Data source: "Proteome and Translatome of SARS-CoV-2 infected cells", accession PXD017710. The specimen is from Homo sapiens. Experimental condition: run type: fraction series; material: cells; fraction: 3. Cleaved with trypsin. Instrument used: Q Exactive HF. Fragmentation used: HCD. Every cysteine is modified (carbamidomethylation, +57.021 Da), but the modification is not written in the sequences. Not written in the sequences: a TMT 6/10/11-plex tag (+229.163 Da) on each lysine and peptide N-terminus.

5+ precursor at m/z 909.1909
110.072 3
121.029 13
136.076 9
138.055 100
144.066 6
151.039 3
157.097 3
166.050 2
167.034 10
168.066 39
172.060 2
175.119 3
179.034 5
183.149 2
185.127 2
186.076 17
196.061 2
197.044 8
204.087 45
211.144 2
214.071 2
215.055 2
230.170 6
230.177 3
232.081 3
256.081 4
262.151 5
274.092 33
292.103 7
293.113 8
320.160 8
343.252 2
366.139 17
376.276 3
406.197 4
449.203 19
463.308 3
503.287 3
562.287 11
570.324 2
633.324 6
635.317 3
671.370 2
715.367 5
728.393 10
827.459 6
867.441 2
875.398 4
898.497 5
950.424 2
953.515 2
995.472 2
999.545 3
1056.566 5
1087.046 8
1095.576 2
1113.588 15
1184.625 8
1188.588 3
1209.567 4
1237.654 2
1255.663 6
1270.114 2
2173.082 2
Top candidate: LCPDCPLLAPLN(+2569.90)DSR via the M+2 peak (0.90)
Molecular formula: C179[13C]4H300N29[15N]O97S2; Calculated monoisotopic mass: 4538.9011 Da; Share of listed intensity explained: 60%; Protein: Alpha-2-HS-glycoprotein (AHSG, P12763); Residues: 145-159; Organism: Bos taurus; Neutral mass: 4540.918 Da (M+2 peak)
Interpreted peaks:
175.119	y1
262.151	y2
1255.663	y11
343.252	b1
503.287	b2
715.367	b4
875.398	b5
1237.654	y11-H2O
138.055	ox HexNAc fragment
144.066	ox HexNAc fragment
168.066	ox HexNAc-2H2O
186.076	ox HexNAc-H2O
204.087	ox HexNAc
274.092	ox NeuAc-H2O
292.103	ox NeuAc
366.139	ox HexHexNAc
635.317	Y3^4+
1087.046	Y1^2+
1188.588	Y2^2+
2173.082	Y1
183.149	internal-PL-CO
185.127	internal-LA
211.144	internal-PL
230.170	cleaved tag